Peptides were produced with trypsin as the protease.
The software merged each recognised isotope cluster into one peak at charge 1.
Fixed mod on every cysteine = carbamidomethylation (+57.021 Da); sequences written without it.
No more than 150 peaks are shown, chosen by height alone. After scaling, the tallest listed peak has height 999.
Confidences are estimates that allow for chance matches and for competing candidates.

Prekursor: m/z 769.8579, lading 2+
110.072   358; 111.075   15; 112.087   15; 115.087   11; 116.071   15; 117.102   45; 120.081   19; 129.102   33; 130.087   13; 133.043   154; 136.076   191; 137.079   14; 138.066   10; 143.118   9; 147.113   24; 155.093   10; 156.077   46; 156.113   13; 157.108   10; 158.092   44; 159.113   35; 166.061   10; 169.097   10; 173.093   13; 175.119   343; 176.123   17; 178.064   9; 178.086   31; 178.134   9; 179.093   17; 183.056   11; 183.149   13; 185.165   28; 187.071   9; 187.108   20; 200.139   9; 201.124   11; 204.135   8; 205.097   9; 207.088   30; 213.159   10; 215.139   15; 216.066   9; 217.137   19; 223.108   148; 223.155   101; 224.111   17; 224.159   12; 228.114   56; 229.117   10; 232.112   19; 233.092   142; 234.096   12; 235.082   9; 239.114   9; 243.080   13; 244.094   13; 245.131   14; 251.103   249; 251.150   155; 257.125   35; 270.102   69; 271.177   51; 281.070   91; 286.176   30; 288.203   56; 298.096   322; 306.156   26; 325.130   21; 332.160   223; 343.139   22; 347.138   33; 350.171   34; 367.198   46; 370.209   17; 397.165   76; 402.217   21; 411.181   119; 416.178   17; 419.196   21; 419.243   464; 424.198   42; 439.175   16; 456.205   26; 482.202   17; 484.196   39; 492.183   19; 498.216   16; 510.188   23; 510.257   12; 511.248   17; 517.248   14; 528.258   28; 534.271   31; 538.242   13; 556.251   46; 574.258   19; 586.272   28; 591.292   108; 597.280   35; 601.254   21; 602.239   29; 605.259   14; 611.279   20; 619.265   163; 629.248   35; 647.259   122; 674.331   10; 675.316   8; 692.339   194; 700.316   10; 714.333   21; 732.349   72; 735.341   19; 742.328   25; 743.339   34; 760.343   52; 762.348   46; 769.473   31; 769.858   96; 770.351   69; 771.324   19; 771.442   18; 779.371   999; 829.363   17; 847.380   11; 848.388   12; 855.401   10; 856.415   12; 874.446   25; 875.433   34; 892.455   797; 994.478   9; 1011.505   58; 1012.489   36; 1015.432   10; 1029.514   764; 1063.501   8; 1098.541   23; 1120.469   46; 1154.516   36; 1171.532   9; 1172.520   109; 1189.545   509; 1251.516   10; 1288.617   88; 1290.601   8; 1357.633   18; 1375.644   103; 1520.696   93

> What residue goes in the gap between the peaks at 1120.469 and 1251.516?
With a residue mass of 131.040, methionine (M) matches the gap of 131.047.

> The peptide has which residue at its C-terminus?
It is arginine (R).

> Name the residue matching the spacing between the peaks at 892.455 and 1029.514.
Gap 137.059: histidine (H), residue mass 137.059.

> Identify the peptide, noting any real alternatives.
1. YSVCHLSTGDMLR (0.99)

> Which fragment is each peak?
110.072,imm. H
111.075,imm. H M+1
112.087,imm. R-NH3
133.043,imm. C(cam)
136.076,imm. Y
137.079,imm. Y M+1
157.108,y1-H2O
158.092,y1-NH3
159.113,internal SV-CO
169.097,internal SV-H2O
175.119,y1
176.123,y1 M+1
187.108,internal SV
201.124,internal LS
217.137,internal ML-CO
223.108,a2
223.155,internal HL-CO
224.111,a2 M+1
224.159,internal HL-CO M+1
233.092,b2-H2O
234.096,b2-H2O M+1
245.131,internal ML
251.103,b2
251.150,internal HL
270.102,internal CH-CO
271.177,y2-NH3
288.203,y2
298.096,internal CH
332.160,b3-H2O
347.138,internal SVC
350.171,b3
397.165,internal VCH
402.217,y3-NH3
411.181,internal CHL
419.243,y3
484.196,internal SVCH
498.216,internal CHLS
517.248,y4-NH3
534.271,y4
586.272,y10-H2O++
591.292,y5
619.265,a5
629.248,b5-H2O
647.259,b5
674.331,y6-H2O
675.316,y6-NH3
692.339,y6
732.349,a6
742.328,b6-H2O
760.343,b6
762.348,y7-NH3
769.858,prec++
779.371,y7
829.363,b7-H2O
847.380,b7
848.388,b7 M+1
874.446,y8-H2O
875.433,y8-NH3
892.455,y8
1011.505,y9-H2O
1012.489,y9-NH3
1029.514,y9
1120.469,b10
1171.532,y10-H2O
1172.520,y10-NH3
1189.545,y10
1251.516,b11
1288.617,y11
1357.633,y12-H2O
1375.644,y12

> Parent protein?
Adenylate kinase (LOC118272363, A0A2H1WLV9, Spodoptera frugiperda), residues 41 to 53.

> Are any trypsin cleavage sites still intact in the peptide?
Zero.